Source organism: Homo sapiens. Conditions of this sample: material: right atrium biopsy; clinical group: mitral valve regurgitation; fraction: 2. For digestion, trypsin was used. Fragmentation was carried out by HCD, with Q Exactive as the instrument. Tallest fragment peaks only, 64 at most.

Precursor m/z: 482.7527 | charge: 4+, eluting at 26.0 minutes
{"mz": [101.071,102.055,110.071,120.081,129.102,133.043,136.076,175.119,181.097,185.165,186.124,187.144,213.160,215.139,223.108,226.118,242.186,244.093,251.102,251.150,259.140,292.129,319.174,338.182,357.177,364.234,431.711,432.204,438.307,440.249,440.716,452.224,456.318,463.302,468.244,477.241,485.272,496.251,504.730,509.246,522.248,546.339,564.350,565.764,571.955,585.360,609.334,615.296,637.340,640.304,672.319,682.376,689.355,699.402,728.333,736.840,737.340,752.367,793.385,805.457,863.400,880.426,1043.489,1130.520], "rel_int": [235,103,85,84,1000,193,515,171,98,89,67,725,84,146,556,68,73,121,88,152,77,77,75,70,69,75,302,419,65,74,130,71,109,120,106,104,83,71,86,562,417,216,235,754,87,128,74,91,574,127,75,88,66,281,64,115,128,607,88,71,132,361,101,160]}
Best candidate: TLKIENVSYQDKGNYR (near certain)
Modifications: none
Monoisotopic mass: 1926.9799 Da
Intensity explained: 73%
Backbone bonds with an ion: 14 of 15
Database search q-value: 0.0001
Source protein: Neural cell adhesion molecule L1-like protein (CHL1, O00533)
Marked peaks: {"Q immonium": 101.07, "E immonium": 102.06, "Y immonium": 136.08, "y1": 175.12, "internal KG": 186.12, "a2": 187.14, "b2": 215.14, "internal SY-28": 223.11, "internal LK": 242.19, "internal EN": 244.09, "internal SY": 251.10, "internal YQ": 292.13, "y5^2": 319.17, "y2": 338.18, "internal IEN": 357.18, "y7-18^2": 431.71, "y7-17^2": 432.20, "b4-18": 438.31, "y7^2": 440.72, "y3": 452.22, "b4": 456.32, "internal KIEN": 485.27, "y4": 509.25, "y8^2": 522.25, "y9^2": 565.76, "y14^3": 571.96, "b5": 585.36, "y10^2": 615.30, "y5": 637.34, "y11^2": 672.32, "b6-17": 682.38, "b6": 699.40, "y12-17^2": 728.33, "y12^2": 736.84, "y12^2 iso1": 737.34, "y6": 752.37, "y13^2": 793.39, "y7-17": 863.40, "y7": 880.43, "y8": 1043.49, "y9": 1130.52}